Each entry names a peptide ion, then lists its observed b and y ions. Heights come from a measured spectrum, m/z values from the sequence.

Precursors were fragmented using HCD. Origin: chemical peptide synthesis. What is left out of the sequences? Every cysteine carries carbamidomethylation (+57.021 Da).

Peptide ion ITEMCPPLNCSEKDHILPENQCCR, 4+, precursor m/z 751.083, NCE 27
```text
175.1190 ... 6 y1
215.1390 ... 27 b2
344.1816 ... 15 b3
475.2221 ... 7 b4
482.1922 ... 38 y7++
495.1802 ... 6 y3
538.7343 ... 7 y8++
635.2527 ... 6 b5
663.8057 ... 5 y10++
737.2817 ... 9 y5
757.3419 ... 9 y18+++
789.6928 ... 100 y19+++
838.3599 ... 4 b14++
843.0364 ... 29 y20+++
866.3243 ... 6 y6
886.7165 ... 4 y21+++
906.8893 ... 6 b15++
929.7307 ... 6 y22+++
963.3771 ... 79 y7
1030.4408 ... 8 y16++
1076.4612 ... 20 y8
1086.9828 ... 6 y17++
1135.5092 ... 13 y18++
1184.0355 ... 54 y19++
1189.5453 ... 4 y9
```

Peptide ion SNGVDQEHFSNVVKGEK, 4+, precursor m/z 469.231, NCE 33
```text
147.1128 ... 100 y1
202.0822 ... 28 b2
259.1037 ... 7 b3
276.1554 ... 7 y2
280.6738 ... 5 y5++
333.1768 ... 50 y3
382.2085 ... 4 y10+++
430.7455 ... 6 y8++
461.2718 ... 52 y4
504.2797 ... 13 y9++
506.2512 ... 25 y13+++
539.2740 ... 11 y14+++
560.3402 ... 33 y5
572.8091 ... 21 y10++
637.3304 ... 17 y11++
659.4086 ... 9 y6
701.3597 ... 10 y12++
758.8732 ... 41 y13++
773.4516 ... 7 y7
860.4836 ... 15 y8
1007.5520 ... 11 y9
```

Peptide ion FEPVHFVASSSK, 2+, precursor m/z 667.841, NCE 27
```text
147.1128 ... 4 y1
277.1183 ... 16 b2
374.1711 ... 3 b3
431.7245 ... 20 y8++
479.2460 ... 4 y5
481.2587 ... 2 y9++
529.7851 ... 100 y10++
578.3144 ... 4 y6
594.3064 ... 3 y11++
610.2984 ... 2 b5
725.3828 ... 11 y7
757.3668 ... 2 b6
862.4418 ... 15 y8
961.5101 ... 3 y9
1058.5629 ... 28 y10
```

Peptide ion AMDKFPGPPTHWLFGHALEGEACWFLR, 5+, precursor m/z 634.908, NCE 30
```text
175.1190 ... 22 y1
203.0849 ... 2 b2
218.1394 ... 2 y3++
288.2030 ... 24 y2
311.1790 ... 3 y4++
318.1118 ... 2 b3
391.1943 ... 14 y5++
435.2714 ... 79 y3
446.2068 ... 9 b4
590.2844 ... 9 b11++
593.2752 ... 23 b5
607.2961 ... 14 b16+++
621.3508 ... 100 y4
630.9751 ... 17 b17+++
668.6698 ... 9 b18+++
676.3268 ... 2 y11++
683.3240 ... 6 b12++
711.6840 ... 10 b19+++
730.6912 ... 15 b20+++
739.8661 ... 6 b13++
747.3494 ... 7 b7
773.7054 ... 34 b21+++
781.3814 ... 24 y5
797.3844 ... 18 b22+++
813.4003 ... 3 b14++
841.9110 ... 5 b15++
852.4185 ... 9 y6
910.4405 ... 5 b16++
945.9590 ... 7 b17++
1002.5011 ... 6 b18++
1195.5730 ... 5 b22++
```

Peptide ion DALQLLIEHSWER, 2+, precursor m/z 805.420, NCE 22
```text
175.1190 ... 18 y1
187.0713 ... 5 b2
300.1554 ... 30 b3
304.1616 ... 6 y2
428.2140 ... 38 b4
490.2408 ... 13 y3
535.2749 ... 4 y8++
541.2980 ... 56 b5
577.2729 ... 39 y4
591.8170 ... 18 y9++
654.3821 ... 59 b6
655.8462 ... 52 y10++
712.3882 ... 51 y11++
714.3318 ... 56 y5
747.9068 ... 39 y12++
767.4662 ... 32 b7
843.3744 ... 100 y6
896.5088 ... 18 b8
956.4584 ... 98 y7
1069.5425 ... 87 y8
1120.5997 ... 13 b10
1182.6266 ... 59 y9
1310.6852 ... 18 y10
1435.7216 ... 16 b12
```

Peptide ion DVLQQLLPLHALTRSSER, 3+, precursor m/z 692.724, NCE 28
```text
175.1190 ... 4 y1
215.1026 ... 37 b2
328.1867 ... 19 b3
424.7329 ... 1 y7++
456.2453 ... 9 b4
460.2514 ... 1 y8++
478.2256 ... 1 y4
528.7809 ... 2 y9++
584.3038 ... 10 b5
633.8493 ... 70 y11++
690.3913 ... 65 y12++
697.3879 ... 8 b6
746.9333 ... 74 y13++
810.9626 ... 100 y14++
874.9919 ... 50 y15++
931.5340 ... 17 y16++
```

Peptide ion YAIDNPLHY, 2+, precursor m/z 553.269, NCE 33
```text
182.0812 ... 17 y1
235.1077 ... 92 b2
319.1401 ... 100 y2
432.2242 ... 7 y3
436.2191 ... 3 y7++
463.2187 ... 5 b4
529.2769 ... 56 y4
577.2617 ... 19 b5
643.3198 ... 36 y5
674.3144 ... 3 b6
758.3468 ... 65 y6
787.3985 ... 1 b7
871.4308 ... 69 y7
942.4680 ... 44 y8
```

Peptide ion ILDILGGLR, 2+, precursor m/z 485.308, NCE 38
```text
175.1190 ... 15 y1
227.1754 ... 18 b2
288.2030 ... 1 y2
342.2024 ... 35 b3
402.2459 ... 32 y4
515.3300 ... 39 y5
628.4141 ... 39 y6
743.4410 ... 100 y7
856.5251 ... 30 y8
```

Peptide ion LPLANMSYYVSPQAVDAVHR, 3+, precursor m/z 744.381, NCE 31
```text
175.1190 ... 21 y1
211.1441 ... 13 b2
312.1779 ... 9 y2
411.2463 ... 6 y3
482.2834 ... 33 y4
496.7672 ... 89 y9++
509.3082 ... 7 b5
540.2833 ... 16 y10++
597.3104 ... 46 y5
640.3487 ... 8 b6
696.3787 ... 47 y6
727.3807 ... 9 b7
767.4158 ... 89 y7
890.4440 ... 36 b8
895.4744 ... 28 y8
992.5272 ... 100 y9
1053.5073 ... 28 b9
1059.5255 ... 4 y19++
1079.5592 ... 40 y10
1152.5758 ... 11 b10
1178.6277 ... 6 y11
```